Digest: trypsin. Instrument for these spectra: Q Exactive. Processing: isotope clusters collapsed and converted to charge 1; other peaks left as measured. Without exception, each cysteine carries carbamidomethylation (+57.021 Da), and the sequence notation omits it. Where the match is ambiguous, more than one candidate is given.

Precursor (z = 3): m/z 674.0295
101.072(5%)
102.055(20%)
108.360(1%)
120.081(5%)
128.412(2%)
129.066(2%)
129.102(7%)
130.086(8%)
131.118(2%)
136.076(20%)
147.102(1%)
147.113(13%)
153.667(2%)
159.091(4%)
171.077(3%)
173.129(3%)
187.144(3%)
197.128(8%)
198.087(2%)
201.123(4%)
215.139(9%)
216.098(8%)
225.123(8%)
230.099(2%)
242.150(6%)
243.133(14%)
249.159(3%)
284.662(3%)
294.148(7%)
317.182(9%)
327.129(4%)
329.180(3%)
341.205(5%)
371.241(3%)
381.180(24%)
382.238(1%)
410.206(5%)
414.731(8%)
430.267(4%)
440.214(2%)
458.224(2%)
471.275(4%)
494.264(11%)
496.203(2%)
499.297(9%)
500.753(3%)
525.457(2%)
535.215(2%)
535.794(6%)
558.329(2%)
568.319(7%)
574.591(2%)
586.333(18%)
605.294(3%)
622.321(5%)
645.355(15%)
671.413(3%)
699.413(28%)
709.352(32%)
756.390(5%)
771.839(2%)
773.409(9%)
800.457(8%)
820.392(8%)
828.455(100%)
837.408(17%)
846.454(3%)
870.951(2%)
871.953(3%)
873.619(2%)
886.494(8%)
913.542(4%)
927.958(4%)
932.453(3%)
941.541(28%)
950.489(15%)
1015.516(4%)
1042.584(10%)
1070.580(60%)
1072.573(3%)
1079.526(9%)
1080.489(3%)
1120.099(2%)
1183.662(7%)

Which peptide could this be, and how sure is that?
{"RTLQSLEIELQSQLSM[+15.9949]K": "very strong"}

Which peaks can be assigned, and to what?
* 147.11 = y1+
* 294.15 = y2+
* 381.18 = y3+
* 494.26 = y4+
* 622.32 = y5+
* 709.35 = y6+
* 837.41 = y7+
* 950.49 = y8+
* 1079.53 = y9+
* 371.24 = b3+
* 499.30 = b4+
* 586.33 = b5+
* 699.41 = b6+
* 828.46 = b7+
* 414.73 = b7++
* 941.54 = b8+
* 471.28 = b8++
* 1070.58 = b9+
* 535.79 = b9++
* 1183.66 = b10+
* 129.10 = y1-H2O+
* 130.09 = y1-NH3+
* 317.18 = y3-CH4SO+
* 430.27 = y4-CH4SO+
* 605.29 = y5-NH3+
* 645.36 = y6-CH4SO+
* 773.41 = y7-CH4SO+
* 820.39 = y7-NH3+
* 410.21 = y7-H2O++
* 886.49 = y8-CH4SO+
* 568.32 = b5-H2O+
* 284.66 = b5-H2O++
* 341.21 = b6-H2O++
* 671.41 = a6+
* 800.46 = a7+
* 913.54 = a8+
* 1042.58 = a9+
* 173.13 = int(SL-CO)
* 187.14 = int(TL-CO)
* 197.13 = int(TL-H2O)
* 198.09 = int(QS-H2O)
* 201.12 = int(SL)
* 215.14 = int(TL)
* 216.10 = int(QS)
* 225.12 = int(LE-H2O)
* 242.15 = int(LQ)
* 243.13 = int(LE)
* 329.18 = int(LQS)
* 458.22 = int(QSLE)
* 101.07 = Q immonium
* 102.06 = E immonium

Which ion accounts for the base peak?
The peak at m/z 828.455 belongs to b7+, i.e. the first 7 residues (RTLQSLE), charge 1+.

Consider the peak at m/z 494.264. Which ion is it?
m/z 494.264 is labelled y4+, which refers to the last 4 residues (LSMK), charge 1+.